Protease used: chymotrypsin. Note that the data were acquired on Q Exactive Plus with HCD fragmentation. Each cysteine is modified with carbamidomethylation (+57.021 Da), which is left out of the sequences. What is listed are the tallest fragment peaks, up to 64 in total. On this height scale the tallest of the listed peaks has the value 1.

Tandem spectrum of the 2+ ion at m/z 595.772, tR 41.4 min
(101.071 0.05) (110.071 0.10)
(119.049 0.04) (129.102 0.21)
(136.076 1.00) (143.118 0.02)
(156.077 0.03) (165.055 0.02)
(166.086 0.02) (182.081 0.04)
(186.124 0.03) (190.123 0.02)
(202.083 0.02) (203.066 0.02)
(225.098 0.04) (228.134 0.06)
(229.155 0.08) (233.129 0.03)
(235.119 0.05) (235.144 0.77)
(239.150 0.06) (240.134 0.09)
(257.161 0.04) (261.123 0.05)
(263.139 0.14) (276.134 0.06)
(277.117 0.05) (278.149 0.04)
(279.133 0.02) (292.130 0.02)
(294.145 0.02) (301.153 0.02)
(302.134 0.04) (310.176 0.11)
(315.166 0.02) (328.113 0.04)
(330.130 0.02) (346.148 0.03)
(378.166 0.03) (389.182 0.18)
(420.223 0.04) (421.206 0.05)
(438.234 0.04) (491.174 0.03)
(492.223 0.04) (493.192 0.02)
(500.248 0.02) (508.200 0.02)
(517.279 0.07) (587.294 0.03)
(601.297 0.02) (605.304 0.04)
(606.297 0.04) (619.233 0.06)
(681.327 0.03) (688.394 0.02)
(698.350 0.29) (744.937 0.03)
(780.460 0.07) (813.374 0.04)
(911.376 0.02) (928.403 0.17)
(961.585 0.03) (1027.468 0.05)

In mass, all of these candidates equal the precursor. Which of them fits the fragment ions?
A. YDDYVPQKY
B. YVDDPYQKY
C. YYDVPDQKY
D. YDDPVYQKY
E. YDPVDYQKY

B
Matching b and y ions: 4 for A, 12 for B, 4 for C, 7 for D and 6 for E.

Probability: 99%
Annotation:
* 101.071 = imm. Q
* 136.076 = imm. Y
* 182.081 = y1
* 233.129 = int(PY-CO)
* 235.144 = a2
* 257.161 = int(QK)
* 261.123 = int(PY)
* 263.139 = b2
* 292.130 = int(YQ)
* 301.153 = y4²⁺
* 310.176 = y2
* 328.113 = int(DDP)
* 330.130 = int(VDD)
* 378.166 = b3
* 389.182 = int(PYQ)
* 420.223 = y3-H2O
* 421.206 = y3-NH3
* 438.234 = y3
* 491.174 = int(DDPY)
* 493.192 = b4
* 517.279 = int(PYQK)
* 601.297 = y4
* 681.327 = y5-NH3
* 698.350 = y5
* 813.374 = y6
* 911.376 = y7-NH3
* 928.403 = y7
* 1027.468 = y8